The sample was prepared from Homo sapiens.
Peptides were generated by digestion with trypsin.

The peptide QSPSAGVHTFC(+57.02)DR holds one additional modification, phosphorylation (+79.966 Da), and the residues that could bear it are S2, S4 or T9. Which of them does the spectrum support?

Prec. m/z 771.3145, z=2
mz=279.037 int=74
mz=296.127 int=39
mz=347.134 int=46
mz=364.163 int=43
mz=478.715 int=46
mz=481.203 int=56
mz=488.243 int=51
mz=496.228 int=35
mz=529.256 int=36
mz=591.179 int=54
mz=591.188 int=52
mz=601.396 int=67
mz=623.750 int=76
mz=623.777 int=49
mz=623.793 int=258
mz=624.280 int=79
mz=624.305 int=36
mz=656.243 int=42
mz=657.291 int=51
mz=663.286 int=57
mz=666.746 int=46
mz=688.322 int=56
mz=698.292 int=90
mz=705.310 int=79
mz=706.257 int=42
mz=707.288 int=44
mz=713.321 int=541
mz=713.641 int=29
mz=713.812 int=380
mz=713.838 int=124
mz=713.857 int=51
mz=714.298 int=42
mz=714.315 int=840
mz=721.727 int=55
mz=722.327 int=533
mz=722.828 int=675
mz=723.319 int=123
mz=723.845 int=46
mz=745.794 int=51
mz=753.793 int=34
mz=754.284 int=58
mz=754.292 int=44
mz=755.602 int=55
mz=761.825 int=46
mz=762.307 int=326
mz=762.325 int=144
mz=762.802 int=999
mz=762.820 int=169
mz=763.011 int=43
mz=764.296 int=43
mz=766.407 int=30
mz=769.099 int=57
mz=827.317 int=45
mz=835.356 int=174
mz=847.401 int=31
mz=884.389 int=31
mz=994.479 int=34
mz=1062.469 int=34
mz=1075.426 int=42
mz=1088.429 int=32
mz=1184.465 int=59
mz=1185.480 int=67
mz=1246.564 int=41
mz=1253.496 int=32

The ion evidence from y11(2+) at 623.793 and y11 at 1246.564 matches a modified S2 and not a modification on S4. The ions y11(2+) at 623.793, y6 at 835.356 and y11 at 1246.564 fit S2 and not T9. The modification is located at S2, i.e. QS(+79.97)PSAGVHTFC(+57.02)DR.

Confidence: 99%
Ion assignments:
b2-NH3	279.037
y8(2+)	496.228
b6-NH3	591.179
y11(2+)	623.793
y5	698.292
b7	707.288
p-H3PO4(2+)	722.327
p-H3PO4(2+) iso1	722.828
p-H2O(2+)	762.307
p-NH3(2+)	762.802
b8-NH3	827.317
y6	835.356
b9-H3PO4	847.401
b10-H3PO4	994.479
y9	1062.469
b10-NH3	1075.426
y11	1246.564